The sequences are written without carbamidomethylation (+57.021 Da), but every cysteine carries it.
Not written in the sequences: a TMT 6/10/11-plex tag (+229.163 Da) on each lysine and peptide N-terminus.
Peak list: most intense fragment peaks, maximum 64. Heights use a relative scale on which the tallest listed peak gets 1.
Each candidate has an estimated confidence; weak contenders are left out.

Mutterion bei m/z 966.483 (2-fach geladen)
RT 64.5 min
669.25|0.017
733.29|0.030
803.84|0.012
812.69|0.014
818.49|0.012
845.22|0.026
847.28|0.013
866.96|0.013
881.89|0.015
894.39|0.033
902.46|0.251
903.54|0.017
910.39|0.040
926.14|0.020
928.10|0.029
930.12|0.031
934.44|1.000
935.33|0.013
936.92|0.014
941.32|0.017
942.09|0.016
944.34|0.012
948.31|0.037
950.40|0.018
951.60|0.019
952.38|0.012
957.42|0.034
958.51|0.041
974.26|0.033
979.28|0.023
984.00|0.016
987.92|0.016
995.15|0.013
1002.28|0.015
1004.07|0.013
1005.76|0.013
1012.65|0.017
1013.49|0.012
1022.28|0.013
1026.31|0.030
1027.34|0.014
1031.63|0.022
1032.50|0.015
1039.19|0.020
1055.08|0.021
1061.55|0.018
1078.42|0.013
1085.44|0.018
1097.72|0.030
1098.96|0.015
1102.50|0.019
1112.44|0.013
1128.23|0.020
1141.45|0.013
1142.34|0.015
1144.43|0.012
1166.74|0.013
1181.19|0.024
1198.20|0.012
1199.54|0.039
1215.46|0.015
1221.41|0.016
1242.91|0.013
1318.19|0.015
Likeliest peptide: GEM(ox)GPAGIP(ox)GAP(ox)GLM(ox)GAR - 0.30; alternatively GEMGP(ox)AGIP(ox)GAP(ox)GLM(ox)GAR - 0.10; alternatively anything else - 0.60
Explained peaks (top candidate):
733.29  y7
845.22  b7
958.51  b8
974.26  y10
1199.54  b11

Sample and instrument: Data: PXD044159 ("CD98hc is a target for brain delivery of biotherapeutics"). Sample species: Homo sapiens. Proteins were digested with trypsin. Instrument used: Orbitrap Fusion. Fragmentation used: CID. Expect fragment mass errors of up to 0.5 m/z.